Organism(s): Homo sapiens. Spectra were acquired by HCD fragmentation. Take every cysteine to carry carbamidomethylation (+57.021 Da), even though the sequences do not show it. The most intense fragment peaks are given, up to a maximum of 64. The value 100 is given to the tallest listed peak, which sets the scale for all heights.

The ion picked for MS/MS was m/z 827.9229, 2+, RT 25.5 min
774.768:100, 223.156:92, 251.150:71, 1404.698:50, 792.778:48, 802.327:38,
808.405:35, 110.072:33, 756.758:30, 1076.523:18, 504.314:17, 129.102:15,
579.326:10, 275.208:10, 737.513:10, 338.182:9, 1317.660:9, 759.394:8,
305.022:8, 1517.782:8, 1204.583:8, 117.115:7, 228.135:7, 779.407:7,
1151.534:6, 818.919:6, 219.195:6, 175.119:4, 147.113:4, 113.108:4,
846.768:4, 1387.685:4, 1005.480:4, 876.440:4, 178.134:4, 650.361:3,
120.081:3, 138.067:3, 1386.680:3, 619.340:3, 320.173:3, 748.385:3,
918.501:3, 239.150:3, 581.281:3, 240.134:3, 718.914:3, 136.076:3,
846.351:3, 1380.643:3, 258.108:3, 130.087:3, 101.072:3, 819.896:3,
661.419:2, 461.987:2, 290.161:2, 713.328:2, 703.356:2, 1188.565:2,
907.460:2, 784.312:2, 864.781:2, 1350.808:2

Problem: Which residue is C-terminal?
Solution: Lysine, written K.

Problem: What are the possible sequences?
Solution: HISLQAEQEDTQKK - firm, 99%

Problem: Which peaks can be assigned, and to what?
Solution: 223.156 a2 | 251.150 b2 | 1404.698 y12 | 110.072 imm. H | 1076.523 y9 | 504.314 y4 | 129.102 y1-H2O | 579.326 b5 | 275.208 y2 | 338.182 b3 | 1317.660 y11 | 759.394 y13++ | 1517.782 y13 | 1204.583 y10 | 779.407 b7 | 1151.534 b10 | 818.919 p-H2O++ | 147.113 y1 | 1387.685 y12-NH3 | 1005.480 y8 | 876.440 y7 | 650.361 b6 | 1386.680 y12-H2O | 619.340 y5 | 320.173 b3-H2O | 748.385 y6 | 1380.643 b12 | 258.108 int. EQ | 130.087 y1-NH3 | 101.072 imm. Q | 907.460 b8